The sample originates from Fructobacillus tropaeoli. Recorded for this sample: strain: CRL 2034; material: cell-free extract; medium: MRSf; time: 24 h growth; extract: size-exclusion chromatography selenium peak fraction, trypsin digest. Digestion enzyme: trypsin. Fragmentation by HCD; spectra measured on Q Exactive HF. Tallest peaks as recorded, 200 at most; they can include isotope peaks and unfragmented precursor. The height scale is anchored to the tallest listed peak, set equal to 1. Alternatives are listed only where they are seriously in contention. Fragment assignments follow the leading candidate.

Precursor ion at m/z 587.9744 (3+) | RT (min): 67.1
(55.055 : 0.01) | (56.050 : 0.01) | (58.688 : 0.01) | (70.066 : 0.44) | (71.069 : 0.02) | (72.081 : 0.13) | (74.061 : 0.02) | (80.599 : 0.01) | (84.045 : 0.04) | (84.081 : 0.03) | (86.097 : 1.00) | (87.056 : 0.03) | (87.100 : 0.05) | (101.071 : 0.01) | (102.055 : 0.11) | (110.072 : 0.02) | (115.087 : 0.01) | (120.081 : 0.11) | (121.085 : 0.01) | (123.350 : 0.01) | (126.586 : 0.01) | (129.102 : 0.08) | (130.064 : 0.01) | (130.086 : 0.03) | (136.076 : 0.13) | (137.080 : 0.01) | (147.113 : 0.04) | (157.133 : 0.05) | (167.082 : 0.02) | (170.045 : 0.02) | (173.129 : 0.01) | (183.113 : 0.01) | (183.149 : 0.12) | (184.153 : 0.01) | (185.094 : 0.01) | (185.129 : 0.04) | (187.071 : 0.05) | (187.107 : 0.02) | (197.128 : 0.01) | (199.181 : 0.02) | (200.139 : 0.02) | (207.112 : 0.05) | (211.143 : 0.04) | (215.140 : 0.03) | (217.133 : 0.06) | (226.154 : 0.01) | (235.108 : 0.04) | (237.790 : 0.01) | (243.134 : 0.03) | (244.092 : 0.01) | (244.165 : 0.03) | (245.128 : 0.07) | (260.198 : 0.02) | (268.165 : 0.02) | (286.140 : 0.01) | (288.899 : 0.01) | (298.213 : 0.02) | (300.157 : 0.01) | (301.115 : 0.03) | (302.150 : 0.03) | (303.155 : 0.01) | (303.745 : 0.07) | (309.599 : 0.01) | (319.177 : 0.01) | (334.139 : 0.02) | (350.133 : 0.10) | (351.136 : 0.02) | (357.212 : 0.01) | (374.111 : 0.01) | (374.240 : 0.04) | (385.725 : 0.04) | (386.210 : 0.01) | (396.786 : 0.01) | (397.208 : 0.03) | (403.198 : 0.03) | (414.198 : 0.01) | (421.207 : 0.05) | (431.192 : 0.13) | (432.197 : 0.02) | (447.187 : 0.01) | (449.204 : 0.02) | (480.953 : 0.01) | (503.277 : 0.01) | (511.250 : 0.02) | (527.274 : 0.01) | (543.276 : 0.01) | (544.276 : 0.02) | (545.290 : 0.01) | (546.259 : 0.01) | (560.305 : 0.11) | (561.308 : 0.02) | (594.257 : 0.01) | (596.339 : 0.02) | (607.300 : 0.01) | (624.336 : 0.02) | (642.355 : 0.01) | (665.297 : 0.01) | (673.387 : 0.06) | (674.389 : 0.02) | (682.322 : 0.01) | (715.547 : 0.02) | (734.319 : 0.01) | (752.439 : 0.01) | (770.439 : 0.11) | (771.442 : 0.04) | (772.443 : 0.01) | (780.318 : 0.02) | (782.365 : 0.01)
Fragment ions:
147.113,y1
74.061,y1^2
260.198,y2
374.240,y3
503.277,y4
560.305,y5
673.387,y6
770.439,y7
385.725,y7^2
235.108,b2
350.133,b3
449.204,b4
546.259,b5
129.102,y1-18
130.086,y1-17
357.212,y3-17
543.276,y5-17
752.439,y7-18
431.192,b4-18
207.112,a2
421.207,a4
183.149,internal LP-28
187.071,internal AD
197.128,internal VP
211.143,internal LP
215.140,internal EL-28
217.133,internal PF-28
243.134,internal EL
244.092,internal EN
245.128,internal PF
268.165,internal PLG
286.140,internal ADV
300.157,internal GEL
301.115,internal GEN
302.150,internal PFG
334.139,internal FGE
397.208,internal GELP
414.198,internal LGEN
511.250,internal PLGEN
544.276,internal PFGEL
624.336,internal PLGENL
70.066,imm P
72.081,imm V
84.045,imm E-18
84.081,imm K-17
86.097,imm L/I
87.056,imm N
102.055,imm E
120.081,imm F
136.076,imm Y
71.069,imm P iso1
87.100,imm L/I iso1
121.085,imm F iso1
137.080,imm Y iso1
184.153,internal LP-28 iso1
303.155,internal PFG iso1
351.136,b3 iso1
432.197,b4-18 iso1
561.308,y5 iso1
674.389,y6 iso1
771.442,y7 iso1
772.443,y7 iso2
Top candidate: YADVPFGELPLGENLK 0.99
Calculated mass: 1760.8985 Da
Precursor error: +1.6 ppm
Share of listed intensity explained: 85%
Bonds covered: 11 of 15
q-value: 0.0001
Protein match: 2,3-bisphosphoglycerate-dependent phosphoglycerate mutase (gpmA, A0A3F3HHC1)
Taxon: Fructobacillus tropaeoli
Order not fixed by the main ion series: Y1-A2, F6-L9